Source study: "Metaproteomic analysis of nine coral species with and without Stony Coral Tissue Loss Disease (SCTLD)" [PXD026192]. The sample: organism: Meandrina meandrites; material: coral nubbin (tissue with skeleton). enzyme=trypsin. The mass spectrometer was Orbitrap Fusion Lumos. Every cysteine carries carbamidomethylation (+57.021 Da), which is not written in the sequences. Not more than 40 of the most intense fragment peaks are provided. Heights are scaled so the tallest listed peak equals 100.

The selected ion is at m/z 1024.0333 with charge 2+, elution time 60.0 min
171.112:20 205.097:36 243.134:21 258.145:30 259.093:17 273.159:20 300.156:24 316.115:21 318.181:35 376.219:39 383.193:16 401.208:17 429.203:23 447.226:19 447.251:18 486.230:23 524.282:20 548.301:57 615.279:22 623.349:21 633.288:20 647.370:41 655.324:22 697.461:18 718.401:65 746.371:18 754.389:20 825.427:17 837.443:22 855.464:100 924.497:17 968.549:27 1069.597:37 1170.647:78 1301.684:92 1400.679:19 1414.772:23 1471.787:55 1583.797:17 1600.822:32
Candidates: {"FGIEEGLMTTIHAVTATQK": "99%"}
Mods: none; Matched intensity: 79%; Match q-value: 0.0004; Residues the ladder does not order: F1-G2, T17-K19
Fragment annotation: 171.112 = internal-GI, 205.097 = b2, 243.134 = internal-IE, 258.145 = y2-NH3, 259.093 = internal-EE, 300.156 = internal-GIE, 316.115 = internal-EEG, 318.181 = b3, 376.219 = y3, 447.226 = b4, 447.251 = y4, 548.301 = y5, 615.279 = b6-H2O, 633.288 = b6, 647.370 = y6, 718.401 = y7, 746.371 = b7, 837.443 = y8-H2O, 855.464 = y8, 968.549 = y9, 1069.597 = y10, 1170.647 = y11, 1301.684 = y12, 1400.679 = b13, 1414.772 = y13, 1471.787 = y14, 1583.797 = y15-NH3